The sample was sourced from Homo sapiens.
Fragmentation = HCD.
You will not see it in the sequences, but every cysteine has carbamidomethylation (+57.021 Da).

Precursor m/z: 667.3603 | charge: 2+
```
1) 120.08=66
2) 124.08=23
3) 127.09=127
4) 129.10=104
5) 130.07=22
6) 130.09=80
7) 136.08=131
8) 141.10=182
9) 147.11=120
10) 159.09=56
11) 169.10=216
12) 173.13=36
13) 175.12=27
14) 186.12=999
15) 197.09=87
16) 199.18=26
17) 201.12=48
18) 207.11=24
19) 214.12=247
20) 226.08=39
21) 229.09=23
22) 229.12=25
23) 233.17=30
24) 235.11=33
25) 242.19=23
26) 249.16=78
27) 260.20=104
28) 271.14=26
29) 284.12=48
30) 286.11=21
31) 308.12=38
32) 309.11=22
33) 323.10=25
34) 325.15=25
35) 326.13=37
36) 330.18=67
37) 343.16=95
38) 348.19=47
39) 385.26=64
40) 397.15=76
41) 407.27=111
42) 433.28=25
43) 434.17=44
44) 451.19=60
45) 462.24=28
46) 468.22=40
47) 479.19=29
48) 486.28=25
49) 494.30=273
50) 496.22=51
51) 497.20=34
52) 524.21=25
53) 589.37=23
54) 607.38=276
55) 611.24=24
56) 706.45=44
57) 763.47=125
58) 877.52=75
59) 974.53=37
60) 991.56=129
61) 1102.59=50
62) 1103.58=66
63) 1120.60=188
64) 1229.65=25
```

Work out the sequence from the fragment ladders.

The precursor at m/z 667.3603 with charge 2+ has a neutral mass of 1332.706 Da.

y ladder, starting at 19.018 for water plus a proton, read from the C-terminus:
y1 147.11: +128.09 = K
y2 260.20: +113.09 = L/I
y3 407.27: +147.07 = F
y4 494.30: +87.03 = S
y5 607.38: +113.08 = L/I
y6 706.45: +99.07 = V
y7 763.47: +57.02 = G
y8 877.52: +114.05 = N
y9 991.56: +114.04 = N
y10 1120.60: +129.04 = E
Mass difference, last y ion to MH+: 213.11 = a gap that fits G + R, or N + V (order open)

b ladder (N-terminus first), start = proton (1.007):
b2 214.12: +213.11 = a gap that fits G + R, or N + V (order open)
b3 343.16: +129.04 = E

Together the steps give <gap 213.11>ENNGVLSFLK, with each open stretch written as its mass. Leu and Ile weigh the same, so both are written L.

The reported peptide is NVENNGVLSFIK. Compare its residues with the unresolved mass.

213.11: NV, 213.111 by calculation
Total: 1332.704 Da calculated, 1332.706 Da from the precursor.

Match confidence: almost certain, 99%
Fragment annotation: 186.12 (a2), 607.38 (y5), 494.30 (y4), 214.12 (b2), 1120.60 (y10), 991.56 (y9), 763.47 (y7), 147.11 (y1), 407.27 (y3), 260.20 (y2), 129.10 (y1-H2O), 343.16 (b3), 197.09 (b2-NH3), 130.09 (y1-NH3), 877.52 (y8), 330.18 (int. LSF-H2O), 1103.58 (y10-NH3), 120.08 (immonium F), 1102.59 (y10-H2O), 201.12 (int. LS), 348.19 (int. LSF), 706.45 (y6), 326.13 (b3-NH3), 974.53 (y9-NH3), 173.13 (int. LS-CO), 235.11 (int. SF), 271.14 (int. NGV), 325.15 (b3-H2O), 229.12 (int. VE), 611.24 (b6-NH3), 207.11 (int. SF-CO), 242.19 (y2-H2O), 229.09 (int. NN), 589.37 (y5-H2O), 286.11 (int. NNG)